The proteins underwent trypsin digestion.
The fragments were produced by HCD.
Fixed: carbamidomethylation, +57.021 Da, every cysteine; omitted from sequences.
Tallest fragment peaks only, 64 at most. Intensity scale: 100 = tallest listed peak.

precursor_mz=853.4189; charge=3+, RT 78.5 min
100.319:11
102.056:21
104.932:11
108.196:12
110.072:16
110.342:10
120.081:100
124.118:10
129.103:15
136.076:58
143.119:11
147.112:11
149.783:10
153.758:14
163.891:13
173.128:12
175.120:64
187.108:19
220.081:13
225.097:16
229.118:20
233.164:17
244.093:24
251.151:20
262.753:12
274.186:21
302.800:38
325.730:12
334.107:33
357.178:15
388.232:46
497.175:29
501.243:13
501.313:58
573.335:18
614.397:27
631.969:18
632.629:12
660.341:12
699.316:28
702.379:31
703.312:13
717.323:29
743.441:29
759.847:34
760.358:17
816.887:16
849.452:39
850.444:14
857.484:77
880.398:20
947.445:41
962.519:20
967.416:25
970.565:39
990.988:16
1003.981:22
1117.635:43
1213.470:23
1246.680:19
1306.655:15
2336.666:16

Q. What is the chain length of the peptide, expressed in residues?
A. Number of residues: 21.

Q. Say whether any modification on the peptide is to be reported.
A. Negative.

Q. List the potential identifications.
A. SHDYTIYSMDVEFINEILNVR (confidence 99%)

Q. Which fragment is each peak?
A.
m/z 175.120: y1
m/z 274.186: y2
m/z 388.232: y3
m/z 501.313: y4
m/z 614.397: y5
m/z 743.441: y6
m/z 857.484: y7
m/z 970.565: y8
m/z 1117.635: y9
m/z 1246.680: y10
m/z 225.097: b2
m/z 717.323: b6
m/z 880.398: b7
m/z 967.416: b8
m/z 1213.470: b10
m/z 699.316: b6-H2O
m/z 229.118: int. VE
m/z 244.093: int. NE
m/z 334.107: int. SMD
m/z 357.178: int. INE
m/z 102.056: Imm-E
m/z 110.072: Imm-H
m/z 120.081: Imm-F
m/z 136.076: Imm-Y

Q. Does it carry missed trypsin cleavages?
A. No missed cleavages.

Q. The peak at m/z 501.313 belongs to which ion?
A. Peak at m/z 501.313, assigned y4: the last 4 residues (LNVR), charge 1+.

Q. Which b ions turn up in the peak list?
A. b2, b6, b7, b8 and b10.

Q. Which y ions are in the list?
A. y1, y2, y3, y4, y5, y6, y7, y8, y9 and y10.